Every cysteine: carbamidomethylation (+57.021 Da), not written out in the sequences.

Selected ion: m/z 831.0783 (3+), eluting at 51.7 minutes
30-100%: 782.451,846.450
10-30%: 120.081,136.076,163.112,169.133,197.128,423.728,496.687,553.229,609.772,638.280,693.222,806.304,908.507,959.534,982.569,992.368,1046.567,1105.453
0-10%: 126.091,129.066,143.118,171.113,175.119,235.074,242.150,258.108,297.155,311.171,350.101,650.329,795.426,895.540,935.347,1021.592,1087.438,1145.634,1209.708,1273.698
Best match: M[Oxidation]SDPDMIEGIIGAVSIPVM[Oxidation]AK[Acetyl]SR [high, 99%]
Mods: oxidation on M1, oxidation on M19 and acetylation on K21; Molecular formula: C105H179N27O36S3; Mass error: -1.5 ppm; Cleavages seen: 14 of 22; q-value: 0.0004; Species: Streptomyces coelicolor; Observed mass: 2490.213 Da; Order not fixed by the main ion series: M1-S2, P4-M6, G12-A13, P17-V18, M19-S22
Peak annotations: y1 175.119 | y5 650.329 | y7 846.450 | y7++ 423.728 | y8 959.534 | y9 1046.567 | y10 1145.634 | y12 1273.698 | b2 235.074 | b3 350.101 | b6 693.222 | b7 806.304 | b8 935.347 | b9 992.368 | b10 1105.453 | y7-CH4SO 782.451 | y8-CH4SO 895.540 | y9-CH4SO 982.569 | b10-H2O 1087.438 | GA internal 129.066 | PV-CO internal 169.133 | GI internal 171.113 | PV internal 197.128 | AK[Acetyl] internal 242.150 | K(ac)-NH3 immonium 126.091 | K(ac) immonium 143.118

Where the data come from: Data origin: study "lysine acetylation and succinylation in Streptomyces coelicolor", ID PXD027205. In terms of species, the sample is from Streptomyces coelicolor. The proteins were cleaved with trypsin. The spectra come from Q Exactive HF-X, and fragmentation was by HCD.